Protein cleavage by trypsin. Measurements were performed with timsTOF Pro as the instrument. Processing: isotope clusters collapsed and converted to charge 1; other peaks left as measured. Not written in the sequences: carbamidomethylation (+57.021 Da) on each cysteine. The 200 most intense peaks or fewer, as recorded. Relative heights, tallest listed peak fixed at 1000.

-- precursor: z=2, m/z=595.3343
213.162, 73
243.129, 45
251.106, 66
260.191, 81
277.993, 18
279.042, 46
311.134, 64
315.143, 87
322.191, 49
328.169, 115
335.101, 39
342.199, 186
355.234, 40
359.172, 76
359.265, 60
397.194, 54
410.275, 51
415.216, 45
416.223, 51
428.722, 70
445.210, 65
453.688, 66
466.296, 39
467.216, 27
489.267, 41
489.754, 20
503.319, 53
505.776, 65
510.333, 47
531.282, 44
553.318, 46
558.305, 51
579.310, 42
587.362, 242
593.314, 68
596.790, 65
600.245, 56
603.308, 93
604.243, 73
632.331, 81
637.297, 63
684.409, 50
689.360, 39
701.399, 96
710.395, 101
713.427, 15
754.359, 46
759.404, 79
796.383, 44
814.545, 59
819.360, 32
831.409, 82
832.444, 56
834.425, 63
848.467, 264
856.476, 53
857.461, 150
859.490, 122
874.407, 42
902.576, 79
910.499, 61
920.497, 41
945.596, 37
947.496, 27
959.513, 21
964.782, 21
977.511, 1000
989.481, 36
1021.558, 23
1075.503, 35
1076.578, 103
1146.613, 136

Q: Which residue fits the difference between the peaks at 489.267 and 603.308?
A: The interval measures 114.041 and matches asparagine (N), residue mass 114.043.

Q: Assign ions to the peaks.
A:
ion	m/z
b(2)	213.16
y(2)	260.19
internal PMV	328.17
b(3)	342.20
internal FNP	359.17
y(3)	359.27
y(7)-NH3^2	416.22
b(4)	489.27
y(5)	587.36
b(5)	603.31
y(6)	701.40
b(7)	831.41
y(7)	848.47
y(8)-H2O	959.51
y(8)	977.51
y(9)	1076.58

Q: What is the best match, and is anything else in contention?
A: IVEFNPMVLK (confident)